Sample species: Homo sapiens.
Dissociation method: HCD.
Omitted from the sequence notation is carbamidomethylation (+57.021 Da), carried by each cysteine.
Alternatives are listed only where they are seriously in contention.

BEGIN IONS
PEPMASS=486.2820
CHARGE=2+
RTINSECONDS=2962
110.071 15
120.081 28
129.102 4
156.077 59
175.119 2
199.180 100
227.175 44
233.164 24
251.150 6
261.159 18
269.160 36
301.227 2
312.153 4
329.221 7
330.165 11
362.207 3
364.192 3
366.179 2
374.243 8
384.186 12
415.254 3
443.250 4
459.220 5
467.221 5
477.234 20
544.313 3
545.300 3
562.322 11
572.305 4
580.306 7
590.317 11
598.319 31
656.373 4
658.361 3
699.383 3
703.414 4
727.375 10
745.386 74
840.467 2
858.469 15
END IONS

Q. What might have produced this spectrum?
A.
1. ILFLTDLH [secure]

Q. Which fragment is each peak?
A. 110.071 is imm. H | 120.081 is imm. F | 156.077 is y1 | 199.180 is a2 | 227.175 is b2 | 233.164 is int(LF-CO) | 251.150 is y2-H2O | 261.159 is int(LF) | 269.160 is y2 | 312.153 is int(LTD-H2O) | 330.165 is int(LTD) | 362.207 is int(FLT) | 364.192 is y6-H2O 2+ | 366.179 is y3-H2O | 374.243 is b3 | 384.186 is y3 | 443.250 is int(LTDL) | 467.221 is y4-H2O | 477.234 is int(FLTD) | 580.306 is y5-H2O | 598.319 is y5 | 727.375 is y6-H2O | 745.386 is y6 | 840.467 is y7-H2O | 858.469 is y7

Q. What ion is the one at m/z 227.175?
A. The peak at m/z 227.175 is the ion b2, which here means the first 2 residues (IL), charge 1+.

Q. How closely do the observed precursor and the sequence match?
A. The computed m/z is 486.2817; the error is therefore +0.7 ppm.